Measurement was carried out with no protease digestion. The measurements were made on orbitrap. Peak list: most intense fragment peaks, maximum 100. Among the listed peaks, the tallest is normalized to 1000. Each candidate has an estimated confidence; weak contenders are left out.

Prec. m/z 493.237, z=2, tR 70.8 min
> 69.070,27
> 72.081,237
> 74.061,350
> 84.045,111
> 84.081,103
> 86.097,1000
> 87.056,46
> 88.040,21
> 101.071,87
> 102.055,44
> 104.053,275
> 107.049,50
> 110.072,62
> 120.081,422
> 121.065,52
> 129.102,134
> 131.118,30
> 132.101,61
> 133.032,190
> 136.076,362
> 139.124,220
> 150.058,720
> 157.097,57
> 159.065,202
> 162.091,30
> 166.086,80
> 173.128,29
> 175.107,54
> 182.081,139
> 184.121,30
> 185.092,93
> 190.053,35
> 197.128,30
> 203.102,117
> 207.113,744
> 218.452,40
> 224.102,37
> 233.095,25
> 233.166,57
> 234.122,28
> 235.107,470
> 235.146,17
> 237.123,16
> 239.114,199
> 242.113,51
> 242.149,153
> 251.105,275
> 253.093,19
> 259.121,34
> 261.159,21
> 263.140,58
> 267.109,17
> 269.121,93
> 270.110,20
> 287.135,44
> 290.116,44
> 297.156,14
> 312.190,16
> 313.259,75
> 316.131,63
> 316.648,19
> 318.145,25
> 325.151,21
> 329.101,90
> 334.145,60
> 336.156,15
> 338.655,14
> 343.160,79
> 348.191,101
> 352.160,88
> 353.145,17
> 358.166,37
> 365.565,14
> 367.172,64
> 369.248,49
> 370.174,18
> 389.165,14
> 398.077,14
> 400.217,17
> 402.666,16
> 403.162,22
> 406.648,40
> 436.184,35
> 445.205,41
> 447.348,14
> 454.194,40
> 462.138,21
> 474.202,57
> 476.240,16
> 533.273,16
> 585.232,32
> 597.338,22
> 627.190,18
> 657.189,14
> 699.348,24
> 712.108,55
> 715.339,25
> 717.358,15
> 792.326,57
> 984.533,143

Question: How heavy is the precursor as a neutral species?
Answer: 984.459 Da, where the mass equals 2 times (m/z − 1.00728).

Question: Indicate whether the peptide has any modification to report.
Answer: No, none.

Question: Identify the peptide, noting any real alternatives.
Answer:
  SFIQGTTTM	99%

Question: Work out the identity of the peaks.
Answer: 86.097 = imm. L/I | 207.113 = a2 | 150.058 = y1 | 235.107 = b2 | 120.081 = imm. F | 74.061 = imm. T | 251.105 = y2 | 104.053 = imm. M | 242.149 = internal-IQ | 203.102 = internal-TT | 84.045 = imm. Q-NH3 | 348.191 = b3 | 185.092 = internal-TT-H2O | 101.071 = imm. Q | 334.145 = y3-H2O | 233.166 = internal-FI-CO | 175.107 = internal-TT-CO | 287.135 = internal-QGT | 233.095 = y2-H2O | 261.159 = internal-FI | 400.217 = internal-IQGT | 533.273 = b5 | 717.358 = b7-H2O

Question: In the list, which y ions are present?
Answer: y1 and y2.

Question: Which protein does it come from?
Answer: Leucine-rich repeat protein 1 (LRR1, Q96L50), residues 366 to 374.